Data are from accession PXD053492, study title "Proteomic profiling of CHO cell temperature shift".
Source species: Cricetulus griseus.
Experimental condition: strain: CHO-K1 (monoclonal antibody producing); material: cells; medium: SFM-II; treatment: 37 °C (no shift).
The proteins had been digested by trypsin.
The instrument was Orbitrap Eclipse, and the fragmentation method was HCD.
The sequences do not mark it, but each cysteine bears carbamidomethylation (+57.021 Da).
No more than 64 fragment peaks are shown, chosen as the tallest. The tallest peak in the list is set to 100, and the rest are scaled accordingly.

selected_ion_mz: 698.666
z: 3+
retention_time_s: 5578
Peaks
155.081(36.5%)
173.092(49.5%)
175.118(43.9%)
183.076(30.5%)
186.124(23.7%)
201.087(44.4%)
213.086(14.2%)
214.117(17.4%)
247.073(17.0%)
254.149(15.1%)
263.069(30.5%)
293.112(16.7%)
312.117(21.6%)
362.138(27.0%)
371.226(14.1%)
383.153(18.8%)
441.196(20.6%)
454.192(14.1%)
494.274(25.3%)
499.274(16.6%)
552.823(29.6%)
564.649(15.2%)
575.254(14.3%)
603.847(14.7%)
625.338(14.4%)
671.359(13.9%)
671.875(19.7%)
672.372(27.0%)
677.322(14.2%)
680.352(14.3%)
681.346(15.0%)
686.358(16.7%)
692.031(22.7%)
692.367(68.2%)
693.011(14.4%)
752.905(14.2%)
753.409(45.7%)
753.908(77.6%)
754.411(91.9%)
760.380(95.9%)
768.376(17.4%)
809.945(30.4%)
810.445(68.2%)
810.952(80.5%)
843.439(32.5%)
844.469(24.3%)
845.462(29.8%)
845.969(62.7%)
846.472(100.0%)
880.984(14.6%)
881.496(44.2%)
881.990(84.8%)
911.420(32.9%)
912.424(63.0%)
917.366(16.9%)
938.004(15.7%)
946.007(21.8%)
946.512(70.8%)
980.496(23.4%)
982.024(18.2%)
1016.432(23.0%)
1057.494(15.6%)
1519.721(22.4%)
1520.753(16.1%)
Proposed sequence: M(+15.99)DVNVPDVEVHGPEWNLK [strong]
PTMs: oxidation on M1; Calculated monoisotopic mass: 2092.9888 Da; Backbone bonds with an ion: 5 of 17; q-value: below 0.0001; Precursor neutral mass: 2092.976 Da; Residues whose order the peaks leave open: M1-D2, N4-V5, P6-V10, G12-K18
Assigned peaks:
- 263.069: b2
- 362.138: b3
- 575.254: b5
- 760.380: y13^2
- 843.439: y7
- 980.496: y8